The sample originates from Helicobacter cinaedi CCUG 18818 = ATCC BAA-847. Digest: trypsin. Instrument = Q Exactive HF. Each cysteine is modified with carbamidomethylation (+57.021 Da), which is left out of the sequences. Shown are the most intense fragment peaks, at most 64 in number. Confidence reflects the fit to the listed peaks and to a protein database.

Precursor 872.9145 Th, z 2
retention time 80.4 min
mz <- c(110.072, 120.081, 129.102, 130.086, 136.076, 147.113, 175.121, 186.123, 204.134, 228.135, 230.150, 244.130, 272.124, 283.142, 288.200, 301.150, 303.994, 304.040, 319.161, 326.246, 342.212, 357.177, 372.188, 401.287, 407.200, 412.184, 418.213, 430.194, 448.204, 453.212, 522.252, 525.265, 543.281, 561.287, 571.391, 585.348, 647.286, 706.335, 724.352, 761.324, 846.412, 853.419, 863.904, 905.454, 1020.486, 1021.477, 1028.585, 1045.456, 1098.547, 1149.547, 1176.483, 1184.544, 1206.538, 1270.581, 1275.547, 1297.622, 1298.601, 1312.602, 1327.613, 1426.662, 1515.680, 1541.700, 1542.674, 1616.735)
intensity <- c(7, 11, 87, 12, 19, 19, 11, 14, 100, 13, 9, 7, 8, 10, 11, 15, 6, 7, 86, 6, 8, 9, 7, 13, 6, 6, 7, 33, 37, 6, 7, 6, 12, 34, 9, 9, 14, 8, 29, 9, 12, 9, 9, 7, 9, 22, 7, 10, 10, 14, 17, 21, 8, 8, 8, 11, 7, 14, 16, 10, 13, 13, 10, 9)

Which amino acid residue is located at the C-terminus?
Residue: lysine (K).

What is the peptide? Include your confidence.
KTGMGGDNIFYLEN(deam)GK
Reliability: near certain

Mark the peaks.
204.134 (y2) | 129.102 (y1-18) | 319.161 (y3) | 448.204 (y4) | 561.287 (y5) | 430.194 (y4-18) | 724.352 (y6) | 1021.477 (b10) | 1184.544 (b11) | 136.076 (Imm-Y) | 147.113 (y1) | 1327.613 (y12) | 301.150 (y3-18) | 647.286 (b7) | 186.123 (y2-18) | 1541.700 (b14) | 228.135 (internal NI) | 1515.680 (y14) | 130.086 (y1-17) | 543.281 (y5-18) | 1297.622 (b12) | 120.081 (Imm-F) | 1098.547 (y9) | 1426.662 (b13) | 863.904 (prec-18^2) | 761.324 (b8) | 1616.735 (y15) | 230.150 (b2) | 706.335 (y6-18) | 418.213 (b4)

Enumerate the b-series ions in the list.
b2, b4, b7, b8, b10, b11, b12, b13 and b14.

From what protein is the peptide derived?
Lipoprotein (HCBAA847_1590, A0AAI8QHH8), residues 185 to 200.

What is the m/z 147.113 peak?
At m/z 147.113: y1, corresponding to the last residue (K), charge 1+.